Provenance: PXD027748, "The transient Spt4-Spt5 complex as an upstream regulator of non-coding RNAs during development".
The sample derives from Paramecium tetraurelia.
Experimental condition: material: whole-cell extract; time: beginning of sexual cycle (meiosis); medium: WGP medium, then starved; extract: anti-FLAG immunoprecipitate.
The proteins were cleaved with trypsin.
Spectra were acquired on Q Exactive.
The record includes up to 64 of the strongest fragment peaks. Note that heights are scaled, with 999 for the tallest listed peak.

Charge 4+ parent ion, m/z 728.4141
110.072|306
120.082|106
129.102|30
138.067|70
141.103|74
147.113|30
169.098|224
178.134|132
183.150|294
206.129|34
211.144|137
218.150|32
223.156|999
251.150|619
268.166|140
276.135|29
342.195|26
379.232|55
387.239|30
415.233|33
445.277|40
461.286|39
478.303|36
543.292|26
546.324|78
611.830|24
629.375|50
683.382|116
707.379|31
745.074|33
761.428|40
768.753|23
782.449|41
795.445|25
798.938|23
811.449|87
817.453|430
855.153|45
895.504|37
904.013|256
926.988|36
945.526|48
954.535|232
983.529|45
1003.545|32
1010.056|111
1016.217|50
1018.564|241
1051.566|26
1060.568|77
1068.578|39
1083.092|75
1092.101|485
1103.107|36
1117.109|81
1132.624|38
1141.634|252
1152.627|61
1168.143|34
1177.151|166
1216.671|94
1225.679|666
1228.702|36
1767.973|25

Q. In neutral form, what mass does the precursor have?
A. In daltons, 2909.627, from (m/z − 1.00728) × 4.

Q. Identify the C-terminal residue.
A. Lysine [K].

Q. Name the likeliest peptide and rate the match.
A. HIPLPAVFQTPIRPDIVSFVHTNIAK
Confidence: 0.99

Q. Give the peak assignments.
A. 110.072 imm H, 120.082 imm F, 129.102 y1-H2O, 141.103 internal-PA-CO, 147.113 y1, 169.098 internal-PA, 183.150 internal-IP-CO, 211.144 internal-IP, 218.150 y2, 223.156 a2, 251.150 b2, 268.166 internal-PAV, 276.135 internal-FQ, 342.195 y6 2+, 379.232 internal-PLPA, 415.233 internal-PAVF, 445.277 y4, 461.286 b4, 478.303 internal-PLPAV, 543.292 internal-PAVFQ, 546.324 y5, 629.375 b6, 683.382 y6, 761.428 y20 3+, 782.449 y7, 798.938 y14 2+, 817.453 y22 3+, 855.153 y23 3+, 895.504 y16-NH3 2+, 904.013 y16 2+, 945.526 y17-H2O 2+, 954.535 y17 2+, 1010.056 y18-NH3 2+, 1018.564 y18 2+, 1083.092 y19-H2O 2+, 1092.101 y19 2+, 1132.624 y20-H2O 2+, 1141.634 y20 2+, 1168.143 y21-H2O 2+, 1177.151 y21 2+, 1216.671 y22-H2O 2+, 1225.679 y22 2+, 1228.702 y11

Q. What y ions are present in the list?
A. y1, y2, y4, y5, y6, y7, y11, y14, y16, y17, y18, y19, y20, y21, y22 and y23.